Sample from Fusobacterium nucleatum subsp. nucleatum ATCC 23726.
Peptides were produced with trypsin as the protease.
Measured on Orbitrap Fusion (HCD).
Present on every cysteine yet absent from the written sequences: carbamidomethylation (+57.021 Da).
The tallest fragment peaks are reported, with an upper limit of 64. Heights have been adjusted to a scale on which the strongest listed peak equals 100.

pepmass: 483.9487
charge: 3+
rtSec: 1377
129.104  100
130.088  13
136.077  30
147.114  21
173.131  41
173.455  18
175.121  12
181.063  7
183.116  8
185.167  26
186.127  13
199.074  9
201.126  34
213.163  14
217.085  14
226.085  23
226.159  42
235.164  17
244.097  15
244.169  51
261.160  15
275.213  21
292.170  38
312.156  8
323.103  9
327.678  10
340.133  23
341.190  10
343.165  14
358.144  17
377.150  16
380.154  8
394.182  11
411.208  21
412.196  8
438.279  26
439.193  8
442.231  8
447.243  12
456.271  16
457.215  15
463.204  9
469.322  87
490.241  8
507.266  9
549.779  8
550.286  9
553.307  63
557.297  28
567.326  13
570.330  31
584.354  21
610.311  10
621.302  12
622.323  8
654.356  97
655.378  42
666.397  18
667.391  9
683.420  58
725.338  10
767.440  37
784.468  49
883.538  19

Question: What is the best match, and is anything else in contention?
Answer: KVVENIISEYKK [confident, 99%]

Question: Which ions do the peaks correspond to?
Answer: 147.114 [y1], 275.213 [y2], 438.279 [y3], 567.326 [y4], 654.356 [y5], 327.678 [y5++], 767.440 [y6], 570.330 [b5], 683.420 [b6], 883.538 [b8], 129.104 [y1-H2O], 130.088 [y1-NH3], 550.286 [y4-NH3], 553.307 [b5-NH3], 666.397 [b6-NH3], 343.165 [int VEN], 380.154 [int SEY], 136.077 [imm. Y]

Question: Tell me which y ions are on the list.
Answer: y1, y2, y3, y4, y5 and y6.

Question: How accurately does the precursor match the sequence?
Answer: Using the theoretical m/z of 483.9486, one obtains an error of +0.3 ppm.

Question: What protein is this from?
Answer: cysteine-S-conjugate beta-lyase (hly, D5RAN2), residues 382 to 393.

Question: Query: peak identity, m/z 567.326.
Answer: m/z 567.326 corresponds to y4, i.e. the last 4 residues (EYKK), charge 1+.